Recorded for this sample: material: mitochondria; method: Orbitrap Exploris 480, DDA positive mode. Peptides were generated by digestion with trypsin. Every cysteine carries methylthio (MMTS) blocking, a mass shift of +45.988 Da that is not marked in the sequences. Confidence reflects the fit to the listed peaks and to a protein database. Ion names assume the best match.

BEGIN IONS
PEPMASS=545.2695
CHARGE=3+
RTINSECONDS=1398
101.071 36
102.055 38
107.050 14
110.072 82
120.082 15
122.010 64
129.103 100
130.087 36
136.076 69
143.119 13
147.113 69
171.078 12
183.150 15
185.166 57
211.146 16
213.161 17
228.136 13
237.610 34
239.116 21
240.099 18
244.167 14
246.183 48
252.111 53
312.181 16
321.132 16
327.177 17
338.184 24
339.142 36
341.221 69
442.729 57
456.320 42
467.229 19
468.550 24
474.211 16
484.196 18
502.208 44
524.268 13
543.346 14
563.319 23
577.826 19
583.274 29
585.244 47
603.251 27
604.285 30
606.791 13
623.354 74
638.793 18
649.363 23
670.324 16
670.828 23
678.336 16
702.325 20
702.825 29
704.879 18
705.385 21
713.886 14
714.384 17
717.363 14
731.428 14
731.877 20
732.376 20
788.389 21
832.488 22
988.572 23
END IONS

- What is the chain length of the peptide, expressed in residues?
  The peptide is 13 residues long.

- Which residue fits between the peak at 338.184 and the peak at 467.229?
  The gap comes to 129.045. The residue that fits is glutamate (E), residue mass 129.043.

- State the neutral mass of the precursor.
  The m/z less the proton mass (1.00728), all multiplied by 3, is 1632.787 Da.

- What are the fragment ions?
  338.184 is y2 +YR, 467.229 is y3 +E, 604.285 is y4 +H, 583.274 is y9++, 213.161 is b2 +IV, 341.221 is b3 +Q, 638.793 is y10-NH3++, 702.325 is y11-H2O++, 702.825 is y11-NH3++, 623.354 is b6-H2O, 185.166 is a2, 101.071 is imm Q, 102.055 is imm E, 110.072 is imm H, 136.076 is imm Y

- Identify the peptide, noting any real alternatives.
  IVQQATEM[+15.9949]LHEYR
Confidence in the match: 0.99

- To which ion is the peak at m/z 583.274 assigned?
  The signal at m/z 583.274 corresponds to y9++, namely the last 9 residues (ATEMLHEYR), charge 2+.